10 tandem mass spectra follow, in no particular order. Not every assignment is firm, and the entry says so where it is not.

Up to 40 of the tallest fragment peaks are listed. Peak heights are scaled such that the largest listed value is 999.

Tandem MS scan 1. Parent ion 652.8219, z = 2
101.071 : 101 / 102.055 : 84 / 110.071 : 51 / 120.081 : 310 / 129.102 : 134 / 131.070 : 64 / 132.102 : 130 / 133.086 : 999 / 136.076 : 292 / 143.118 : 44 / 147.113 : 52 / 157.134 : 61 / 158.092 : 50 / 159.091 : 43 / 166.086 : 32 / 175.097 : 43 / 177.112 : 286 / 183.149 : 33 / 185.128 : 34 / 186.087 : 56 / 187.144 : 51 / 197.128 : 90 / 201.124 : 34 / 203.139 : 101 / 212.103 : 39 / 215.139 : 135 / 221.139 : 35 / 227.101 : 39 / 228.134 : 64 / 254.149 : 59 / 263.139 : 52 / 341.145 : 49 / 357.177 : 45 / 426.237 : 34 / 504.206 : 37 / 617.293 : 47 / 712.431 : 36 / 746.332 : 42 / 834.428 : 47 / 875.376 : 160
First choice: LPENYEELNAL - probable
Cleavages seen: 5 of 10 | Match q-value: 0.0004 | Neutral mass: 1303.629 Da | Residues whose order the peaks leave open: L1-Y5, L8-N9
Annotated peaks: {"immonium Y": 136.076, "b7": 875.376, "y1": 132.102, "y2": 203.139, "immonium E": 102.055, "b5": 617.293, "b6": 746.332, "y2-H2O": 185.128, "a2": 183.149}

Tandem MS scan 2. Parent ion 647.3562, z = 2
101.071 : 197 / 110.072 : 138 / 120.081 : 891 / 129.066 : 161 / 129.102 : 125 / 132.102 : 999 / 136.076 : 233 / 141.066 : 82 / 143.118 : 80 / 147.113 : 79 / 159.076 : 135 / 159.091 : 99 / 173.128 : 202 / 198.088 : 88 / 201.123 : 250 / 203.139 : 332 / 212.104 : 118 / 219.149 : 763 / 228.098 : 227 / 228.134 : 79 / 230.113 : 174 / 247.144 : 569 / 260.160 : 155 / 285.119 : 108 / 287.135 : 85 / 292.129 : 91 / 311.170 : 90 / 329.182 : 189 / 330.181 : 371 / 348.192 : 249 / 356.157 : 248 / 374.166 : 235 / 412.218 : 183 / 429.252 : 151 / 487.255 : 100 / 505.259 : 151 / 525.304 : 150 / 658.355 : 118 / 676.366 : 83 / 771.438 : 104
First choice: FVTVQTISGTGAL - secure
Cleavages seen: 7 of 12 | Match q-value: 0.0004 | Neutral mass: 1292.698 Da | Residues whose order the peaks leave open: F1-V2, V4-T6, S8-T10
Annotated peaks: {"y1": 132.102, "immonium F": 120.081, "a2": 219.149, "b2": 247.144, "b3-H2O": 330.181, "y2": 203.139, "VT internal": 201.123, "b3": 348.192, "VT-CO internal": 173.128, "immonium Q": 101.071, "TVQ internal": 329.182, "QT internal": 230.113, "GA internal": 129.066, "y3": 260.160, "y6": 505.259, "b4-H2O": 429.252, "GT internal": 159.076, "b6-H2O": 658.355, "QT-H2O internal": 212.104, "b7-H2O": 771.438, "y6-H2O": 487.255, "TVQ-H2O internal": 311.170, "GTGA internal": 287.135, "b6": 676.366, "GT-H2O internal": 141.066, "VQ internal": 228.134}

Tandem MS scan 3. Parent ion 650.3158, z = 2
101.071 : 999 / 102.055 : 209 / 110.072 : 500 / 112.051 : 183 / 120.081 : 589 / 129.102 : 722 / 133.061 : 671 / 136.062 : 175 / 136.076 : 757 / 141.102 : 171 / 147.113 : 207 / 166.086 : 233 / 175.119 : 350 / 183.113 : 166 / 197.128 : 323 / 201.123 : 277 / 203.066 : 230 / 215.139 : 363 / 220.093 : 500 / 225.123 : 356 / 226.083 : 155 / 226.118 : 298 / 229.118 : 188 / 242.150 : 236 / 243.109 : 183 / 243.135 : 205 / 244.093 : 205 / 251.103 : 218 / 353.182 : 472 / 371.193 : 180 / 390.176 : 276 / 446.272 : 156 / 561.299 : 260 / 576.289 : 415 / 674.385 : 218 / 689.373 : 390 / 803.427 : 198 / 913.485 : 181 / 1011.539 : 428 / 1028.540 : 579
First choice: LDPQNHVLYSN - outside chance
Neutral mass: 1298.617 Da
Annotated peaks: {"immonium Q": 101.071, "immonium Y": 136.076, "y1": 133.061, "y2": 220.093, "immonium H": 110.072, "PQNHV internal": 576.289, "PQNHVL internal": 689.373, "a2": 201.123, "y2-NH3": 203.066, "b2": 229.118}

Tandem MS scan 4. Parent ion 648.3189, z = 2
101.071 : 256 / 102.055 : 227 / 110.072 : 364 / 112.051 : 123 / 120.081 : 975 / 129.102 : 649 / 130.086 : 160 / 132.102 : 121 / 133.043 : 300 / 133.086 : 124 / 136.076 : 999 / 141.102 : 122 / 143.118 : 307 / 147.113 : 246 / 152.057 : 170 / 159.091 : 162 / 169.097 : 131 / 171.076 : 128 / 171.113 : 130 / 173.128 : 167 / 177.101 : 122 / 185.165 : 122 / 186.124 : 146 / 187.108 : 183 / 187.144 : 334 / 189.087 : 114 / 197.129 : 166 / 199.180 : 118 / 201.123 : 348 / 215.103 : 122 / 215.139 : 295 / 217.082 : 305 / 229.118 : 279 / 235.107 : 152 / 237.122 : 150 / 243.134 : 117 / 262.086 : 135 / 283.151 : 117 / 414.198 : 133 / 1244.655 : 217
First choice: VENAYILTC(+57.02)NV - uncertain
Neutral mass: 1294.623 Da
Annotated peaks: {"immonium Y": 136.076, "a2": 201.123, "immonium C(cam)": 133.043, "b2": 229.118, "immonium E": 102.055, "b4": 414.198, "y2-NH3": 215.103}

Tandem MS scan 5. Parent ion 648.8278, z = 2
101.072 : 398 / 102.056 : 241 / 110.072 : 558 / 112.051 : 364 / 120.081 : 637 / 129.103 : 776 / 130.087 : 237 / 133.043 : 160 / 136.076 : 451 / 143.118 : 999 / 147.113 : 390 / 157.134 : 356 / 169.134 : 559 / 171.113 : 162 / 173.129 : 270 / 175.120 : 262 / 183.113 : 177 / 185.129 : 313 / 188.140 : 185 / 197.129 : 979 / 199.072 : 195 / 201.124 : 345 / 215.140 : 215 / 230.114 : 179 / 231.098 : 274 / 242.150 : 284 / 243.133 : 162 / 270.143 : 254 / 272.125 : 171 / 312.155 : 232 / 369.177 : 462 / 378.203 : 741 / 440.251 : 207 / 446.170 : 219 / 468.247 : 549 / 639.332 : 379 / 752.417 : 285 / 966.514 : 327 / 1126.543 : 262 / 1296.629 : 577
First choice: (+57.02)-LC(+57.02)DVLAQAGHR - probable
Cleavages seen: 6 of 10 | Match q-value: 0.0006 | Neutral mass: 1295.641 Da | Residues whose order the peaks leave open: A6-H10
Annotated peaks: {"a1": 143.118, "immonium H": 110.072, "immonium Q": 101.072, "y6": 639.332, "y9": 966.514, "y7": 752.417, "y1": 175.120, "y10": 1126.543, "b3": 446.170, "b1": 171.113, "immonium C(cam)": 133.043}

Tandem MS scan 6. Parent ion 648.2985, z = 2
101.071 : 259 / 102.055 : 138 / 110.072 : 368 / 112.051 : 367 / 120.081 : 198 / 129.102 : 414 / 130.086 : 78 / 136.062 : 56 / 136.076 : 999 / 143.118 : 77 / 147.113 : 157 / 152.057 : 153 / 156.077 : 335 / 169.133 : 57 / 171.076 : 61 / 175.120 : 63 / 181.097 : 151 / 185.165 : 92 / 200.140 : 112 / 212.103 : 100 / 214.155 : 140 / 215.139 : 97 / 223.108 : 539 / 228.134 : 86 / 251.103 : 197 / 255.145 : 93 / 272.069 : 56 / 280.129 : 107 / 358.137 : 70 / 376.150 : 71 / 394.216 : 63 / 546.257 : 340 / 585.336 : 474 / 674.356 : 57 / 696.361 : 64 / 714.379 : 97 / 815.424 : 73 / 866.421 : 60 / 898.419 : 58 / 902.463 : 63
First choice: SYENQKPPFDA - favoured
Neutral mass: 1294.582 Da
Annotated peaks: {"immonium Y": 136.076, "a2": 223.108, "y5": 546.257, "immonium Q": 101.071, "immonium F": 120.081, "b2": 251.103, "immonium E": 102.055, "y6": 674.356}

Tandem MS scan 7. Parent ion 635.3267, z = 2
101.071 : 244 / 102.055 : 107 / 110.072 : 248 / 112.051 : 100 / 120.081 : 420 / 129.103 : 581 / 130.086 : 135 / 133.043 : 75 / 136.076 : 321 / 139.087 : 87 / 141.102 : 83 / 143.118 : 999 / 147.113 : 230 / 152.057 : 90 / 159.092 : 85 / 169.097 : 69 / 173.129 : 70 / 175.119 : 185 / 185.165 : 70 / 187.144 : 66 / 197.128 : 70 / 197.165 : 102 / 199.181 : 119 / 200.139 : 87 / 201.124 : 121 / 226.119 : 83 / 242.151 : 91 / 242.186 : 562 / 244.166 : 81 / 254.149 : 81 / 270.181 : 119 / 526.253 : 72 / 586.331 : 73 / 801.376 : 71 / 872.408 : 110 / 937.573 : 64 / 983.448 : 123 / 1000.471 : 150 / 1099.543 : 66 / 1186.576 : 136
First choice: (+57.02)-LVQAFQYTDK - probable
Cleavages seen: 6 of 9 | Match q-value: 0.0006 | Neutral mass: 1268.639 Da | Residues whose order the peaks leave open: F5-Q6, Y7-D9
Annotated peaks: {"a1": 143.118, "y1-H2O": 129.103, "a2": 242.186, "immonium F": 120.081, "immonium Y": 136.076, "immonium Q": 101.071, "y1": 147.113, "y8": 1000.471, "y1-NH3": 130.086, "y8-NH3": 983.448, "b2": 270.181, "y7": 872.408, "y4": 526.253, "y6": 801.376, "y9": 1099.543}

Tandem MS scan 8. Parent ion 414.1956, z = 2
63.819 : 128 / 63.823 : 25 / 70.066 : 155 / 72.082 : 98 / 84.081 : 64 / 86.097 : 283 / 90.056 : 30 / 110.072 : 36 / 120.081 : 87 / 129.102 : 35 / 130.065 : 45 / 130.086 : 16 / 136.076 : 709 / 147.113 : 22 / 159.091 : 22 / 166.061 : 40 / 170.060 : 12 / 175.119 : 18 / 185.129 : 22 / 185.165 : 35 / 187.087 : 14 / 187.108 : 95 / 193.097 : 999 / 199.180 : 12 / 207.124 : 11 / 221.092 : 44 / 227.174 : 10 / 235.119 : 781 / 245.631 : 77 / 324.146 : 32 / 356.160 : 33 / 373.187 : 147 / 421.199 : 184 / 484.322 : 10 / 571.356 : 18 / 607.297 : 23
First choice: none found
Neutral mass: 826.377 Da

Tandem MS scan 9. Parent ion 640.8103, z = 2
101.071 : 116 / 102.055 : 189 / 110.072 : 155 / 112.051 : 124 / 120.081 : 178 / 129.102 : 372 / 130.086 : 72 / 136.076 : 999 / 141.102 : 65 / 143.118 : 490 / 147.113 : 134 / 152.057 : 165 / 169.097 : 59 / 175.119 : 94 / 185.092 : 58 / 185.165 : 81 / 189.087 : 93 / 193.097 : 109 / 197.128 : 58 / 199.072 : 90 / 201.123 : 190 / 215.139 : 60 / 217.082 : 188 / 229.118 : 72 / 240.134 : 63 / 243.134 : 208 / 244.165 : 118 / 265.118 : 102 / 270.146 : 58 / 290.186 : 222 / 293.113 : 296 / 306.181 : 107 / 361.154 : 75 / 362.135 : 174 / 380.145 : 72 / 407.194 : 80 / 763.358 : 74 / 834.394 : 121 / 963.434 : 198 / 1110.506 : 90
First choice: (+57.02)-LFEASVETGDR - favoured
Neutral mass: 1279.606 Da
Annotated peaks: {"a1": 143.118, "a2": 290.186, "y9": 963.434, "immonium E": 102.055, "immonium F": 120.081, "y8": 834.394, "y1": 175.119, "y10": 1110.506, "y7": 763.358}

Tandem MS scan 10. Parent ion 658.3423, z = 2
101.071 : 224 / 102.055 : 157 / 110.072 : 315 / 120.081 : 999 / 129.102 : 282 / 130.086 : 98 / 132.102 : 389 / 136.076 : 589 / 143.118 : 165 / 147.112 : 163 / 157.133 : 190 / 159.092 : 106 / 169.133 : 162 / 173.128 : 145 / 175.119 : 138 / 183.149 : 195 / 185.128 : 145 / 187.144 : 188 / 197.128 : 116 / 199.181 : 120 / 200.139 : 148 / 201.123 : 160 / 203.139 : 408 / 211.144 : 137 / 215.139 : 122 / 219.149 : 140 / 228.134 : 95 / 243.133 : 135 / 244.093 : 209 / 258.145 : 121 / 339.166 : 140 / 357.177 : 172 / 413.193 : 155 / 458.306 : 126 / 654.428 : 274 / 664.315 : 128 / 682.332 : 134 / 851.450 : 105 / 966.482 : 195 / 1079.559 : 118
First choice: ENLLEEQGSIAL - favoured
Neutral mass: 1314.670 Da
Annotated peaks: {"y2": 203.139, "y1": 132.102, "immonium Q": 101.071, "b2": 244.093, "b3": 357.177, "a1": 102.055, "y2-H2O": 185.128, "b3-H2O": 339.166}

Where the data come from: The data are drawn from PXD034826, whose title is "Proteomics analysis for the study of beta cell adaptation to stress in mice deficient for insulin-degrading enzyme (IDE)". The material is from Mus musculus. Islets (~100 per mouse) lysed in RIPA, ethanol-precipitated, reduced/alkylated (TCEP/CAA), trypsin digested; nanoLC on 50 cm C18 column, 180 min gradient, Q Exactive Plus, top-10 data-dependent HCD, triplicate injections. Cleaved with trypsin. Processing: isotope clusters collapsed and converted to charge 1; other peaks left as measured.